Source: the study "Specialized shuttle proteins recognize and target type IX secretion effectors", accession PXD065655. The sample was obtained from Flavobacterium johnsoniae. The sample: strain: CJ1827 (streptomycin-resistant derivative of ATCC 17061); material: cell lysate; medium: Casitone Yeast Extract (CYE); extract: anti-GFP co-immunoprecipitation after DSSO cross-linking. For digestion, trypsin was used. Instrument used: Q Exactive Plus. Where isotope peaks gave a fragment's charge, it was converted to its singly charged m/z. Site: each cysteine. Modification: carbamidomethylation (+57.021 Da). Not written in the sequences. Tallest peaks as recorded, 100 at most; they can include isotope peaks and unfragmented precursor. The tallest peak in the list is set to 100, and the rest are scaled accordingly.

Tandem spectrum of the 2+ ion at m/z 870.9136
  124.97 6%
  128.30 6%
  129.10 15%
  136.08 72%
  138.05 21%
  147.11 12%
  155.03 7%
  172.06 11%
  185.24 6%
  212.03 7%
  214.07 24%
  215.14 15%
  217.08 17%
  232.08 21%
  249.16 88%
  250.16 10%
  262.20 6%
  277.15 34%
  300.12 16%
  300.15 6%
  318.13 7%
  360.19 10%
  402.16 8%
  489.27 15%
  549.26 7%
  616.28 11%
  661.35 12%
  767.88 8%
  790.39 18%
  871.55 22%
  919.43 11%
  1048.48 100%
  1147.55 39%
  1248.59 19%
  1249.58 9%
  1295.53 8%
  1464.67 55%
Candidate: YLTDTVEEETANDIK (0.99)
Bonds covered: 9 of 14
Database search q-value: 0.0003
Residues whose order the peaks leave open: Y1-L2, T3-D4, T10-A11, N12-I14
Peak labels:
1048.48  y9
249.16  a2
136.08  imm Y
1464.67  y13
1147.55  y10
277.15  b2
1248.59  y11
790.39  y7
217.08  int. TD
300.12  int. TDT-H2O
489.27  y4
215.14  int. LT
129.10  y1-H2O
147.11  y1
661.35  y6
919.43  y8
616.28  y11-NH3++
360.19  b3-H2O
250.16  a2 M+1
402.16  int. TAND
318.13  int. TDT